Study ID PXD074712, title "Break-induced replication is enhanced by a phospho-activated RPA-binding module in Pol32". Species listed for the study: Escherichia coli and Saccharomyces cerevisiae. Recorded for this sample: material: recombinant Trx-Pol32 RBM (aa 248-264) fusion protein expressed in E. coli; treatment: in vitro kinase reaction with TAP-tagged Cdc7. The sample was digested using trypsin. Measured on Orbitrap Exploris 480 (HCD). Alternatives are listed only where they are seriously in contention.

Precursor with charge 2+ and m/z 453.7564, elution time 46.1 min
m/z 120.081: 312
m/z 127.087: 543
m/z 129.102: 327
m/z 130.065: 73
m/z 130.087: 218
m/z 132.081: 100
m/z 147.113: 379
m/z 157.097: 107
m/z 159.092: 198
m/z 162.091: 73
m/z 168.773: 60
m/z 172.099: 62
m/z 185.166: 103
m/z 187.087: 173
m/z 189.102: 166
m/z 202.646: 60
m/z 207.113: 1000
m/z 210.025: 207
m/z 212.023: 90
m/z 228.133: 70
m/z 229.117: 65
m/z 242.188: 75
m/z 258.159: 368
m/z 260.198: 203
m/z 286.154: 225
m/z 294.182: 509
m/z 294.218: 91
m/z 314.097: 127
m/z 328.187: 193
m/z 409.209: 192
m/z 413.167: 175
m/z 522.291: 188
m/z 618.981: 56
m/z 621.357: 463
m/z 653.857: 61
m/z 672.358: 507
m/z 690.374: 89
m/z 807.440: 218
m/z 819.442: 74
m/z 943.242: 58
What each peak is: 294.182 y2, 621.357 y5, 147.113 y1, 258.159 a2, 129.102 y1-H2O, 120.081 Imm-F, 286.154 b2, 130.087 y1-NH3, 807.440 y6, 159.092 Imm-W, 328.187 internal VLD, 409.209 y3, 522.291 y4
Best candidate: VWVLDFK
Assignment confidence: 0.99
Mods: none
Backbone bonds with an ion: 6 of 6
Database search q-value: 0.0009
Protein match: Probable protease SohB (sohB, P0AG14)